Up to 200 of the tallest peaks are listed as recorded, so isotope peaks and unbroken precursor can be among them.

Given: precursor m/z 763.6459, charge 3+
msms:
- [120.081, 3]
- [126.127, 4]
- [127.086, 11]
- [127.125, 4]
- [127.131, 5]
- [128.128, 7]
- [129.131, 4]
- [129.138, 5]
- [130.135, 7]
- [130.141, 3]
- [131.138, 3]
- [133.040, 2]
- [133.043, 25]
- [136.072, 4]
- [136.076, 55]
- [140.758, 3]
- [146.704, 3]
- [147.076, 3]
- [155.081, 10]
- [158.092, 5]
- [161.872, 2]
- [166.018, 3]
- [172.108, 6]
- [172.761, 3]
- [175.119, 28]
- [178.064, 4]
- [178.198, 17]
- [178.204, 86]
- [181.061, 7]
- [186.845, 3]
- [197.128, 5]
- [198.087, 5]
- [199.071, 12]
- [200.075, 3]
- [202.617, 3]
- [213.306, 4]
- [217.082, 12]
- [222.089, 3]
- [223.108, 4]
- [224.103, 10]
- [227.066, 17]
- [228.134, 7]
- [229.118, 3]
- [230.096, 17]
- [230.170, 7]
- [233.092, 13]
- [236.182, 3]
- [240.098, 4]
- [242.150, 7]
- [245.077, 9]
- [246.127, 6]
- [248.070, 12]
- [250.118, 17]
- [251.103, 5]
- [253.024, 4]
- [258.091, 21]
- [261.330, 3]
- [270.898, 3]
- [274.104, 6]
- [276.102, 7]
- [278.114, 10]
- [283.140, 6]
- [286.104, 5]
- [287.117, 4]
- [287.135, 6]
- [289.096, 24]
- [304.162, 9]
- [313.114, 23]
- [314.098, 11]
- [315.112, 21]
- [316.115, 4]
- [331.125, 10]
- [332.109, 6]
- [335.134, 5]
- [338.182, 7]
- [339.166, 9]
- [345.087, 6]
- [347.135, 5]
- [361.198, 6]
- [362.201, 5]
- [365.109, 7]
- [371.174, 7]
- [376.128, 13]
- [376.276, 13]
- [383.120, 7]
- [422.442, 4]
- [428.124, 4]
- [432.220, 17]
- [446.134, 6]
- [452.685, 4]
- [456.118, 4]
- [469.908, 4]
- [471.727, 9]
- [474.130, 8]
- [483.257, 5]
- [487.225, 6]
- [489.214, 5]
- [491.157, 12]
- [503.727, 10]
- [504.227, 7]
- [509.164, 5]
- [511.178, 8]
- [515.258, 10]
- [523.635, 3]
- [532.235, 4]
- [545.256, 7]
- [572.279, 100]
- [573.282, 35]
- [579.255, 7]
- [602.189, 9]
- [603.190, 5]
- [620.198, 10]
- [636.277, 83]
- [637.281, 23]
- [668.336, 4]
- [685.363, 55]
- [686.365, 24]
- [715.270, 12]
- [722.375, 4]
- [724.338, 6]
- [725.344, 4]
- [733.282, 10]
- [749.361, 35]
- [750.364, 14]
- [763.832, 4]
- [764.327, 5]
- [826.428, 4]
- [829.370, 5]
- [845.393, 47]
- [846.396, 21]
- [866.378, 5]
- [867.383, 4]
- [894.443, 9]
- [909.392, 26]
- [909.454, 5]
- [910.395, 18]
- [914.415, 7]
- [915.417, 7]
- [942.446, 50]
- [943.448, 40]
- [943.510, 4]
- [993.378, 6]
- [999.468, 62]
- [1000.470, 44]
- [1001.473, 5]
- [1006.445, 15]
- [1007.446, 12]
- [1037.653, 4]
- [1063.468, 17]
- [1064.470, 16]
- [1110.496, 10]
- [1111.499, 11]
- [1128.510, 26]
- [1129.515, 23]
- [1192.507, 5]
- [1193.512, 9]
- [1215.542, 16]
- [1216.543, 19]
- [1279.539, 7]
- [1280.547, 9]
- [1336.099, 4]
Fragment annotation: y5-CH4SO+ (572.28), y5+ (636.28), y9-CH4SO+ (999.47), y6-CH4SO+ (685.36), imm. Y (136.08), y8-CH4SO+ (942.45), y7-CH4SO+ (845.39), y9-CH4SO+ iso1 (1000.47), y8-CH4SO+ iso1 (943.45), y6+ (749.36), y5-CH4SO+ iso1 (573.28), y1+ (175.12), y7+ (909.39), y10-CH4SO+ (1128.51), imm. C(cam) (133.04), y6-CH4SO+ iso1 (686.37), y10-CH4SO+ iso1 (1129.52), y5+ iso1 (637.28), y7-CH4SO+ iso1 (846.40), internal GPC[Carbamidomethyl] (315.11), y11-CH4SO+ iso1 (1216.54), y7+ iso1 (910.40), y9+ (1063.47), y3+ (432.22), b2-H2O+ (227.07), y11-CH4SO+ (1215.54), y9+ iso1 (1064.47), y8+ (1006.45), y6+ iso1 (750.36), internal SC[Carbamidomethyl]Q (376.13), y8+ iso1 (1007.45), a2+ (217.08), internal DSC[Carbamidomethyl]Q (491.16), b6-H2O+ (715.27), b3-H2O+ (314.10), b5+ (620.20), y8++ (503.73), y4-CH4SO+ (515.26), b6+ (733.28), y8-CH4SO++ (471.73), b5-H2O+ (602.19), y11+ iso1 (1280.55), y2+ (304.16), b2+ (245.08), b4-H2O+ (474.13), y8++ iso1 (504.23), y11+ (1279.54), reporter (128.13), y4+ (579.26), internal PC[Carbamidomethyl]L (371.17), reporter (130.14), b3+ (332.11), y2-NH3+ (287.14), internal SEG (274.10), internal SC[Carbamidomethyl]QL (489.21), y10+ (1192.51), y9-CH4SO+ iso2 (1001.47), b5-H2O+ iso1 (603.19), reporter (129.14), y1-NH3+ (158.09), reporter (127.13), reporter (129.13), y9++ (532.24), reporter (127.13), internal GPC[Carbamidomethyl] iso1 (316.12), reporter (126.13), reporter (131.14), reporter (130.14)
Proposed peptides: {"EDSC[Carbamidomethyl]QLNYSEGPC[Carbamidomethyl]LGM[Oxidation]QER": "99%"}
Modified residues: carbamidomethylation on C4, carbamidomethylation on C13 and oxidation on M16; Chemical formula: C90H141N27O37S3; Calculated monoisotopic mass: 2287.9144 Da; Matched intensity: 65%; Backbone bonds with an ion: 15 of 18; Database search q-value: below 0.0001; Source protein: Protein AMBP (Ambp, Q07456); Protein's organism: Mus musculus; Order not shown by the fragments: E1-D2, C4-Q5, N7-Y8

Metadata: The sample under study is from Mus musculus. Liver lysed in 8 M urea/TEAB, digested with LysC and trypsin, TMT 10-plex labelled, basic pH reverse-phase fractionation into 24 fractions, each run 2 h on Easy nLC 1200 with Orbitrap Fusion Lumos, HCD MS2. Recorded for this sample: run type: fraction series; material: liver; genotype: Hlcs floxed; time: 24 h fasted; tmt mix: eGFP-injected control and iCre-injected Hlcs liver knockout; fraction: 23. The proteins were cleaved with trypsin. Instrument = Orbitrap Fusion Lumos; fragmentation = HCD.